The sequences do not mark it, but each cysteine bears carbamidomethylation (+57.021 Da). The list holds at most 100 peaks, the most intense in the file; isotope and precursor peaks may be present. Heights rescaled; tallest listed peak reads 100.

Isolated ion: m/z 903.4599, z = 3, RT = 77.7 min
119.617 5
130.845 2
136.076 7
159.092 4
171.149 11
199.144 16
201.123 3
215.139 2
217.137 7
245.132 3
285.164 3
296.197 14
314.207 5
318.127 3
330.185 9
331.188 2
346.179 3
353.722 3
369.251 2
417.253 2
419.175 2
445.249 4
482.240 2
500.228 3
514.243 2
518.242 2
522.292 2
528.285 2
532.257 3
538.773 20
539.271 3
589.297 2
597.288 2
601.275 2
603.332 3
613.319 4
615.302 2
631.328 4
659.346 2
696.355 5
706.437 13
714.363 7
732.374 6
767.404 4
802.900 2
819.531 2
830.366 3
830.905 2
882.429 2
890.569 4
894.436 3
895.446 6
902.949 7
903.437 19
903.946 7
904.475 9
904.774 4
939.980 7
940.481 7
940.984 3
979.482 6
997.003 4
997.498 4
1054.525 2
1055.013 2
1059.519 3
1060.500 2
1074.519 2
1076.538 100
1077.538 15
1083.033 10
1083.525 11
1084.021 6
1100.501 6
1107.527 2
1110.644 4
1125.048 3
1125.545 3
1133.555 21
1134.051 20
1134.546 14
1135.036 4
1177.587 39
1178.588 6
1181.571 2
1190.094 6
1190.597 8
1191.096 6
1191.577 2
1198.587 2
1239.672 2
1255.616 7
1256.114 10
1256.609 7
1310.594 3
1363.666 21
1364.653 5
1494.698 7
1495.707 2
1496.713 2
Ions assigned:
y4 522.292
y5 +H 659.346
y12 1496.713
y16 2+ 939.980
y17 2+ +N 997.003
y18 2+ +D 1054.525
y19 2+ +G 1083.033
y20 2+ +T 1133.555
y21 2+ +I 1190.094
y22 2+ +M 1255.616
b2 +VV 199.144
b3 +M 330.185
y19-NH3 2+ 1074.519
y20-NH3 2+ 1125.048
y21-NH3 2+ 1181.571
b17-H2O 2+ 895.446
a2 171.149
int(MIT) 346.179
int(VMIT) 445.249
b3 M+1 331.188
y16 2+ M+1 940.481
y16 2+ M+2 940.984
y17 2+ M+1 997.498
y19 2+ M+1 1083.525
y19 2+ M+2 1084.021
y20-NH3 2+ M+1 1125.545
y20 2+ M+1 1134.051
y20 2+ M+2 1134.546
y21 2+ M+1 1190.597
y21 2+ M+2 1191.096
y22 2+ M+1 1256.114
y22 2+ M+2 1256.609
Plausible peptides:
  VVMITGDNPLTACHVAQELHFIDK, 0.99
PTMs: only the fixed ones; Calculated mass: 2707.3462 Da; Error: +4.3 ppm; Share of listed intensity explained: 33%; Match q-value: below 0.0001; Precursor neutral mass: 2707.358 Da; Order not fixed by the main ion series: P9-A12, C13-L19, F21-K24

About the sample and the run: The sample was taken from Mus musculus. The sample: material: primary myoblasts; genotype: floxed control (Tnf flox); time: 2 days differentiation; extract: nuclear protein fraction. Proteins were proteolysed with trypsin. Mass spectrometer Orbitrap Exploris 480, fragmentation HCD.